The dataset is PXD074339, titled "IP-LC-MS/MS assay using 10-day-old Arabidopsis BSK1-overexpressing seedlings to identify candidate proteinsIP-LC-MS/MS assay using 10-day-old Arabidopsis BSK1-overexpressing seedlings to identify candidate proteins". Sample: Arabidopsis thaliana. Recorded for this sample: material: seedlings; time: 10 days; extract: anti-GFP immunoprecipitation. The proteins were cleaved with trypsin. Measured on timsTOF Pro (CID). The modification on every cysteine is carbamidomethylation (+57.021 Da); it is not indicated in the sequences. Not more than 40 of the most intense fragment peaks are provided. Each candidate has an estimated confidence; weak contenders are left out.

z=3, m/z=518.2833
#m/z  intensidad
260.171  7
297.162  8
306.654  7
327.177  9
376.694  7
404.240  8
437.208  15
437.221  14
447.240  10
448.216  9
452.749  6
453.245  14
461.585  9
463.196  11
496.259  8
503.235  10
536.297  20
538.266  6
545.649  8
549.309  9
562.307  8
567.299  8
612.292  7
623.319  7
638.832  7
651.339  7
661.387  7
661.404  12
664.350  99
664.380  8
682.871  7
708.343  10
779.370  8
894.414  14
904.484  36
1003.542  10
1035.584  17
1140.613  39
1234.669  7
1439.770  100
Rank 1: IGIEHVDGADAKVTK 90%
Modifications: none | Molecular formula: C67H113N19O23 | Theoretical neutral mass: 1551.8257 Da | Precursor error: +1.5 ppm | Backbone bonds with an ion: 6 of 14 | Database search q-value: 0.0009
Explained peaks:
y6 661.387
y9 904.484
y9^2+ 452.749
y10 1003.542
y11 1140.613
y13^3+ 461.585
y14 1439.770
y11-NH3^2+ 562.307
y13-H2O^2+ 682.871
GIEH internal 437.221